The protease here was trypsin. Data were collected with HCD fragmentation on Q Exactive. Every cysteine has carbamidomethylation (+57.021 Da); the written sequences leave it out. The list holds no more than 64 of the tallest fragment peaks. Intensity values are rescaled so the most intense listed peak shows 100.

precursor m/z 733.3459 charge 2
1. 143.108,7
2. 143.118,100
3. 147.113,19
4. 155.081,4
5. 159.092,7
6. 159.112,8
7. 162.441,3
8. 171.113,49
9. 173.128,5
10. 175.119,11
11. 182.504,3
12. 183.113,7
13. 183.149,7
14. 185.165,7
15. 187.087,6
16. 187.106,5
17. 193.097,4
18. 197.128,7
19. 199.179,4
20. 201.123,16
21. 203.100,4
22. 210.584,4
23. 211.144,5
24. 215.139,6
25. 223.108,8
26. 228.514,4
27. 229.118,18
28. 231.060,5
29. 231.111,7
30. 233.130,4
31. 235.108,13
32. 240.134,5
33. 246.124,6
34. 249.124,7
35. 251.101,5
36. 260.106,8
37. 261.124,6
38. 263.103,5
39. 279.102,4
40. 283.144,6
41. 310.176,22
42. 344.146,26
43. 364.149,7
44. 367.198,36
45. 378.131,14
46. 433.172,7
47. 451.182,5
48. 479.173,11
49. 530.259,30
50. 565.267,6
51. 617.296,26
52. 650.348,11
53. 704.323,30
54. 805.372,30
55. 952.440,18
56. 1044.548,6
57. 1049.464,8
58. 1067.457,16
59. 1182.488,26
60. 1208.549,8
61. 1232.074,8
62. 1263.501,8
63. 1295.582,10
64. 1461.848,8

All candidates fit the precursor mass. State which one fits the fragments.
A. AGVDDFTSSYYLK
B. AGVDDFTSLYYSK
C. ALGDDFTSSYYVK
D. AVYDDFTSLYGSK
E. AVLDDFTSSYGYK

E, that is, AVLDDFTSSYGYK.

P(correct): 99%
Labelled peaks:
143.12	a2
147.11	y1
171.11	b2
201.12	int LD-CO
223.11	int SY-CO
229.12	int LD
231.06	int DD
231.11	int FT-H2O
235.11	int DF-CO
249.12	int FT
251.10	int SY
263.10	int DF
310.18	y2
344.15	int LDD
364.15	int DFT
367.20	y3
378.13	int DDF
451.18	int DFTS
479.17	int DDFT
530.26	y4
617.30	y5
704.32	y6
805.37	y7
952.44	y8
1049.46	y9-H2O
1067.46	y9
1182.49	y10
1295.58	y11